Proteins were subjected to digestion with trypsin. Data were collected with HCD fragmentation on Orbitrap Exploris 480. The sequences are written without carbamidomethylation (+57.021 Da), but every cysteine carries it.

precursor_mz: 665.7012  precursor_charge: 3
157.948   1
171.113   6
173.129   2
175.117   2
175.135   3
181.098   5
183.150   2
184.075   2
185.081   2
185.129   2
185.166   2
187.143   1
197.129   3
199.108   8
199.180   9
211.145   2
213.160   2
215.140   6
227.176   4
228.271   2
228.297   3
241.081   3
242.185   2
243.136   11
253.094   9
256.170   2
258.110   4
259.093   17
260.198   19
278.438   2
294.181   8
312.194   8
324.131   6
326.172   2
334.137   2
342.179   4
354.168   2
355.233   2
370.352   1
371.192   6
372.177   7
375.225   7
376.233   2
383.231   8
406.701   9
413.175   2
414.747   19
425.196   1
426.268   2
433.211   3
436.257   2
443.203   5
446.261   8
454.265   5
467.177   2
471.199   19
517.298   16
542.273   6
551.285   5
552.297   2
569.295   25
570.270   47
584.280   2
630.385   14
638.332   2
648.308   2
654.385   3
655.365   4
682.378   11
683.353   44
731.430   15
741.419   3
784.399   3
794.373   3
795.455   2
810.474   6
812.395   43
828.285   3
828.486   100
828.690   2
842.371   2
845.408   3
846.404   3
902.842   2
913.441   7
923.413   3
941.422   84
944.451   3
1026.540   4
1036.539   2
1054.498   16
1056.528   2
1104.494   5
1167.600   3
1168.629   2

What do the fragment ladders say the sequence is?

Neutral precursor mass: 1994.082 Da, from m/z 665.7012 at charge 3+.

We read the y series from the C-terminus, starting from water plus a proton (19.018):
y2 260.198: +241.180 = a gap (could be K + L/I, in either order)
y3 375.225: +115.027 = D
y4 446.261: +71.036 = A
y5 517.298: +71.037 = A
y6 630.385: +113.087 = L/I
y7 731.430: +101.045 = T
y8 828.486: +97.056 = P
The gap from the last y ion to the whole peptide (MH+) is 1166.60, which corresponds to a gap that this step does not resolve

The b ladder begins at 1.007 (a proton) and is read from the N-terminus:
b2 253.094: +252.087 = a gap (could be D + H, in either order)
b3 324.131: +71.037 = A
b4 471.199: +147.068 = F
b5 570.270: +99.071 = V
b6 683.353: +113.083 = L/I
b7 812.395: +129.042 = E
b(n) 1167.600: +355.205 = a gap that this step does not resolve

Together the steps give [gap 252.087]AFVLE[gap 355.205]PTLAAD[gap 241.180], with each open stretch written as its mass. Mass does not tell L from I, so L stands for either.

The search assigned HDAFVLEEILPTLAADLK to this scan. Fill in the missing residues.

HD weighs 252.086, for the gap of 252.087.
EIL weighs 355.211, for the gap of 355.205.
LK weighs 241.179, for the gap of 241.180.
Its calculated mass is 1994.072 Da, and the precursor gives 1994.082.

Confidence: 0.99
Ion assignments: 260.20 -> y2 +LK, 375.23 -> y3 +D, 446.26 -> y4 +A, 517.30 -> y5 +A, 630.39 -> y6 +L, 731.43 -> y7 +T, 828.49 -> y8 +P, 414.75 -> y8(2+), 253.09 -> b2 +HD, 324.13 -> b3 +A, 471.20 -> b4 +F, 570.27 -> b5 +V, 683.35 -> b6 +L, 342.18 -> b6(2+), 812.40 -> b7 +E, 406.70 -> b7(2+), 1167.60 -> b10 +EIL, 242.19 -> y2-H2O, 810.47 -> y8-H2O, 443.20 -> a4, 542.27 -> a5, 784.40 -> a7, 171.11 -> int(PT-CO), 181.10 -> int(PT-H2O), 183.15 -> int(LP-CO), 185.13 -> int(LA), 185.17 -> int(VL-CO), 187.14 -> int(TL-CO), 197.13 -> int(TL-H2O), 199.11 -> int(PT), 199.18 -> int(IL-CO), 211.15 -> int(LP), 213.16 -> int(VL), 215.14 -> int(TL), 227.18 -> int(IL), 241.08 -> int(EE-H2O), 243.14 -> int(LE), 258.11 -> int(AAD), 259.09 -> int(EE), 294.18 -> int(LPT-H2O), 312.19 -> int(LPT), 354.17 -> int(LEE-H2O), 371.19 -> int(LAAD), 372.18 -> int(LEE), 383.23 -> int(PTLA), 433.21 -> int(DAFV), 454.27 -> int(PTLAA), 569.30 -> int(PTLAAD)